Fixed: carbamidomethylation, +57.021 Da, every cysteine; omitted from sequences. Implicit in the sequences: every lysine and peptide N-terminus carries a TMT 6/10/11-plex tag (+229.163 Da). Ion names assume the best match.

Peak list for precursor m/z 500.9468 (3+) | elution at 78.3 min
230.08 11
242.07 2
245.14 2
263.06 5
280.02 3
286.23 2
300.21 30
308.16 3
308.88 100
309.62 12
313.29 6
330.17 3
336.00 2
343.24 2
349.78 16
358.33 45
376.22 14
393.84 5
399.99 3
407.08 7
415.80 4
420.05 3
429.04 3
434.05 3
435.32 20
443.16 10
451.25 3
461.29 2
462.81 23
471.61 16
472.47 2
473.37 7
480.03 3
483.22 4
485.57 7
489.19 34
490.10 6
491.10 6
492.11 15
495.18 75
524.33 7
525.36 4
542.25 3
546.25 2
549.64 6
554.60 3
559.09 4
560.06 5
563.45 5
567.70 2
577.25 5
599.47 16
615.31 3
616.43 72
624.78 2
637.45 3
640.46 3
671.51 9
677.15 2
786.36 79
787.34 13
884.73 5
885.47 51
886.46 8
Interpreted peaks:
308.88	y4 2+
358.33	y5 2+
376.22	y1
415.80	y6 2+
443.16	b5 2+
462.81	b6-H2O 2+
471.61	b6 2+
489.19	y7 2+
495.18	p-H2O 3+
524.33	b2
616.43	y4
671.51	b3
786.36	b4
787.34	b4 isotope
885.47	b5
886.46	b5 isotope
First choice: FFFDVGS(-18.01)NK, probability 0.85
Modified residues: dehydration on S7
Molecular formula: C67[13C]8H107N13[15N]2O17
Theoretical neutral mass: 1499.8178 Da
Precursor mass error: +0.5 ppm
Matched intensity: 67%
Backbone bonds with an ion: 6 of 8
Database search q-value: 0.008
Precursor neutral mass: 1499.819 Da
Order not fixed by the main ion series: F1-F2, S7-N8

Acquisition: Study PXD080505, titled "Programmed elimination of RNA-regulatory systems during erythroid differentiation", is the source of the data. Organisms in this study: Homo sapiens and Mus musculus. Experimental condition: material: sorted blood reticulocytes; method: TMT multiplexed, SPS-MS3 with FAIMS; fraction: BPRP fraction 09. Cleavage enzyme: trypsin. MS2 fragmentation method: CID. MS2 resolution: low (0.5 m/z tolerance).